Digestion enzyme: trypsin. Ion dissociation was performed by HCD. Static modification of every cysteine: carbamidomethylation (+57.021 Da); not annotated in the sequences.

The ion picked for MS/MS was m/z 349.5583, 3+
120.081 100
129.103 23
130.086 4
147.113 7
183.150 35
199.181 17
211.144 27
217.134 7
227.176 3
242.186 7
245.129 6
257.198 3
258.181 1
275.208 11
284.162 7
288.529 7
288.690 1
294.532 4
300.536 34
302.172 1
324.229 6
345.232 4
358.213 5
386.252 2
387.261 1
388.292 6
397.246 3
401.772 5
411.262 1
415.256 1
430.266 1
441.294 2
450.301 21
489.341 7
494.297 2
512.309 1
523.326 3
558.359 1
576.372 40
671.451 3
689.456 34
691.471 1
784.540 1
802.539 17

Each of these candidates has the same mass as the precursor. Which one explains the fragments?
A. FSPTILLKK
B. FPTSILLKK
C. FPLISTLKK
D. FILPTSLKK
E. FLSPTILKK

Answer: C
Compare the matched b and y ions: 4 for A, 7 for B, 13 for C, 6 for D and 4 for E.

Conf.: very high
Assignments:
y1 147.113
y2 275.208
y3 388.292
y4 489.341
y5 576.372
y5^2 288.690
y6 689.456
y6^2 345.232
y7 802.539
y7^2 401.772
y8^2 450.301
y8^3 300.536
b2 245.129
b3 358.213
y1-H2O 129.103
y1-NH3 130.086
y2-H2O 257.198
y2-NH3 258.181
y5-H2O 558.359
y6-H2O 671.451
y8-H2O^2 441.294
a2 217.134
internal PL-CO 183.150
internal LI-CO 199.181
internal PL 211.144
internal LI 227.176
internal LK 242.186
internal IST-H2O 284.162
internal IST 302.172
internal PLI 324.229
internal PLIS 411.262
internal LIST 415.256
internal STLK 430.266
internal PLIST 512.309
F immonium 120.081